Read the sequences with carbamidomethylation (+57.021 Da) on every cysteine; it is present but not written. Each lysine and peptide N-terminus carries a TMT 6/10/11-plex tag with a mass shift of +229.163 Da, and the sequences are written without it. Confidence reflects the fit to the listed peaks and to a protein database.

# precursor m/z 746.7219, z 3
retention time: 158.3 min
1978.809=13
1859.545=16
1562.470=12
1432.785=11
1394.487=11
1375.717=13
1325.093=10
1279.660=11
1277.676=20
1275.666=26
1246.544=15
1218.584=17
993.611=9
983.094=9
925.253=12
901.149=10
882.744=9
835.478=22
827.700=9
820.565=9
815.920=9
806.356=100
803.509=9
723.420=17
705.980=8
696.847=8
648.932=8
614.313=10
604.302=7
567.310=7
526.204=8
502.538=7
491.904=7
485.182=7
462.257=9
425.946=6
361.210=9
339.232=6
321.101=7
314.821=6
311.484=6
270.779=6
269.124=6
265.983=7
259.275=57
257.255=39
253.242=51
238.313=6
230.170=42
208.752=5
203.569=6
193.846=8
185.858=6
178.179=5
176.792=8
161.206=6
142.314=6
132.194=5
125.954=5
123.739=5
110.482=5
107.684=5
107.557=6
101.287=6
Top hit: MENSDPVEDLREAFK
Confidence: highly likely, 90%
Mods: only the fixed ones
Chemical formula: C91[13C]8H158N22[15N]2O32S
Theoretical neutral mass: 2237.1404 Da
Mass error: +1.6 ppm
Intensity explained: 25%
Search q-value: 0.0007
Order not shown by the fragments: E2-N3, S4-D5, P6-D9, L10-R11, E12-K15
Fragment annotation:
tag ion: 230.170
b1: 361.210
a2: 462.257
b3: 604.302
y4: 723.420
b5: 806.356
b9: 1246.544
y10: 1432.785

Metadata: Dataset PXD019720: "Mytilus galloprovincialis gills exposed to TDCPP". The sample material stems from Mytilus galloprovincialis. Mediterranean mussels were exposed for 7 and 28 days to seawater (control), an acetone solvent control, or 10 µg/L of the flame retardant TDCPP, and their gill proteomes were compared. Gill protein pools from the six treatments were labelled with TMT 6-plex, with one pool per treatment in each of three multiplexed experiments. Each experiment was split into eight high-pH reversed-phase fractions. Sample conditions: run type: fraction series; material: gills; mixed conditions: control, solvent control (acetone) and TDCPP 10 µg/L at 7 and 28 days; extract: high pH reversed-phase peptide fraction; fraction: fraction 3. Proteolysis: trypsin. Spectrometer: LTQ Orbitrap Elite.